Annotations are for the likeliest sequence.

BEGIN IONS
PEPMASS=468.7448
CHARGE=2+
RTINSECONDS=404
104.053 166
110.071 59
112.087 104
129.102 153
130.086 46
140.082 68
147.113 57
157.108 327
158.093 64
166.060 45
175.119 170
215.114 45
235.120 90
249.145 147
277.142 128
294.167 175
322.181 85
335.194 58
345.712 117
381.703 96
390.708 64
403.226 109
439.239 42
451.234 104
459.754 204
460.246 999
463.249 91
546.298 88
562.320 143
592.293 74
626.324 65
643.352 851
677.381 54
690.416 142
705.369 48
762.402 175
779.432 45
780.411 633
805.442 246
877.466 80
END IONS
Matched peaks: 805.442 is y7; 104.053 is imm(M); 129.102 is y1-H2O; 562.320 is y5; 690.416 is y6; 345.712 is y6^2+; 403.226 is y7^2+; 463.249 is y4; 335.194 is y3; 147.113 is y1; 130.086 is y1-NH3
Rank 1: MDKVQTSK
P(correct): 99%
Formula: C38H69N11O14S; Bond coverage: 6 of 7; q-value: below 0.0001; Protein match: Alpha-2-macroglobulin domain protein (Amuc_1565, B2ULJ9); Species: Akkermansia muciniphila
Probably co-isolated: RHPGGSLGR (2+), giving 175.119 is y1; 294.167 is b2; 546.298 is y6; 592.293 is b6; 643.352 is y7; 762.402 is b8; 780.411 is y8

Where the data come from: The sample originates from Akkermansia muciniphila ATCC BAA-835. Experimental condition: strain: MucT (ATCC BAA-835); material: cells; medium: basal medium; treatment: vehicle control; time: 21 h. The protease here was trypsin. Spectra from Orbitrap Exploris 480, fragmentation method HCD.